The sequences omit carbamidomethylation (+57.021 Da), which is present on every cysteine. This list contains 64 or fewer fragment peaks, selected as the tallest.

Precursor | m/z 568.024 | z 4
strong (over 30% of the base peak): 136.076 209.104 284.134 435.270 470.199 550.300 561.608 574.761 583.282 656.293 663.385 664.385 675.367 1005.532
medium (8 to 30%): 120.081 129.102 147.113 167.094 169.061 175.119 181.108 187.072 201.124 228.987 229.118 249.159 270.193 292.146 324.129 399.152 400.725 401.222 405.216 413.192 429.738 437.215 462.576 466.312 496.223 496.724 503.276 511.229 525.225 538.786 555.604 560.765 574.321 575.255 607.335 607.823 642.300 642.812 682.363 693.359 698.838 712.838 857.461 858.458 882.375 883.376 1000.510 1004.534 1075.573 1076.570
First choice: VEDGNM[+15.9949]HHLVYLYVIGEHQ
Confidence in the match: 99%
Alternative assignments: none found
Molecular formula: C101H149N27O31S; Theoretical neutral mass: 2268.0634 Da; Intensity explained: 29%; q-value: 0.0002; Measured neutral mass: 2268.067 Da; Order taken from the database: V1-E2, D3-L9, Y13-V14, G16-E17, H18-Q19
Peak labels: 136.076: imm(Y), 201.124: a2, 229.118: b2, 284.134: y2, 292.146: y5^2+, 324.129: internal GEH, 437.215: internal IGEH, 470.199: y4, 525.225: b9^2+, 574.761: b10^2+, 583.282: y5, 656.293: b11^2+, 712.838: b12^2+

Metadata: Conditions of this sample: organism: Metallosphaera javensis; material: whole cells; treatment: none (host monoculture). Proteins were digested with trypsin. Spectra were recorded on Orbitrap Exploris 480 using HCD fragmentation.